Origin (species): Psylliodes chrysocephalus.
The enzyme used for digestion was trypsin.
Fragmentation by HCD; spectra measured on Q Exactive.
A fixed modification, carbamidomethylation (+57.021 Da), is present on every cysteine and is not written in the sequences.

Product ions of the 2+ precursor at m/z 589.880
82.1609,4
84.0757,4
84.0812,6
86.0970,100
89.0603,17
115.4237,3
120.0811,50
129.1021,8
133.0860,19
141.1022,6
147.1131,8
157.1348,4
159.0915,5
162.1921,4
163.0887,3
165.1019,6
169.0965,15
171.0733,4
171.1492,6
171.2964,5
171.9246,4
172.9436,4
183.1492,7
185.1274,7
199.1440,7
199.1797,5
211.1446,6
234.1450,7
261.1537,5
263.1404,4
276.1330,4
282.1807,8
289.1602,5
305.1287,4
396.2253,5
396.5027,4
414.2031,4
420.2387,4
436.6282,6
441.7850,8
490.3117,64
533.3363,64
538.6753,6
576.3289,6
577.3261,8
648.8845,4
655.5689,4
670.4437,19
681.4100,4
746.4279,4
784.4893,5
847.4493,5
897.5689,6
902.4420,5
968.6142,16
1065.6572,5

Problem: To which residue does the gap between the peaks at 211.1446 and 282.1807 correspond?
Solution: The spacing comes out at 71.0361. That corresponds to alanine (A), residue mass 71.0371.

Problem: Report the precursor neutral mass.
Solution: Subtract 1.00728 from the m/z and multiply the result by 2: 1177.745 Da.

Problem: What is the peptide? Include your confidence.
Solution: IPALNPLILSK
ID confidence: 99%
Lower-ranked matches: -

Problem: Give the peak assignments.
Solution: immonium K-NH3 at 84.0812 | immonium L/I at 86.0970 | y1-H2O at 129.1021 | int. PA-CO at 141.1022 | y1 at 147.1131 | int. AL-CO at 157.1348 | int. PA at 169.0965 | a2 at 183.1492 | int. AL at 185.1274 | b2 at 211.1446 | y2 at 234.1450 | b3 at 282.1807 | int. PALN at 396.2253 | y10^2 at 533.3363 | y6 at 670.4437 | y7 at 784.4893 | y8 at 897.5689 | y9 at 968.6142 | y10 at 1065.6572

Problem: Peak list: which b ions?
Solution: b2 and b3.

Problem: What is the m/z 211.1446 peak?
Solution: The ion b2 gives the peak at m/z 211.1446; it corresponds to the first 2 residues (IP), charge 1+.